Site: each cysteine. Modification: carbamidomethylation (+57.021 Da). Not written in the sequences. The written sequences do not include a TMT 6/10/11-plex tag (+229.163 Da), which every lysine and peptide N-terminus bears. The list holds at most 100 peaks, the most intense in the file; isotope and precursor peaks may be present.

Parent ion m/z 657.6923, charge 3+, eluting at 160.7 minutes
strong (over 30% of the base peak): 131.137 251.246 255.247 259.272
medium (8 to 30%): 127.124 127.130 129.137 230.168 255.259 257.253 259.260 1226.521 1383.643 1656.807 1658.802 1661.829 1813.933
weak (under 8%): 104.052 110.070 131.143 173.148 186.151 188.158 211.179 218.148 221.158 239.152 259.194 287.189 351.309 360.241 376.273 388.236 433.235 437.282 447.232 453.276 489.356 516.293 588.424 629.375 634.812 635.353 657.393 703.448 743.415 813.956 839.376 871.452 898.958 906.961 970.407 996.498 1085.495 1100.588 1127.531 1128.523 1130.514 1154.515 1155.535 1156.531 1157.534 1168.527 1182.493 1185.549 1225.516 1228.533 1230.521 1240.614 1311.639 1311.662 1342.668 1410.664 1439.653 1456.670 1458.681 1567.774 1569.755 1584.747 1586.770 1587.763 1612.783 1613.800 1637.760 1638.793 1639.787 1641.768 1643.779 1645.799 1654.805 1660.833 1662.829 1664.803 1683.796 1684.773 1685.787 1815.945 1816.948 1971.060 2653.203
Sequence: no confident match

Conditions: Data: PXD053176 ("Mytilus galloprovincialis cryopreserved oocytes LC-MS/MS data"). Taxonomy: Mytilus galloprovincialis. Sample details: material: oocytes; multiplexed conditions: seawater control, DMSO 1.5 M, ethylene glycol 1.5 M, each cryoprotectant with flash freezing or monitored slow freezing; fraction: 7. Proteolysis: trypsin. For these measurements the instrument was LTQ Orbitrap Elite.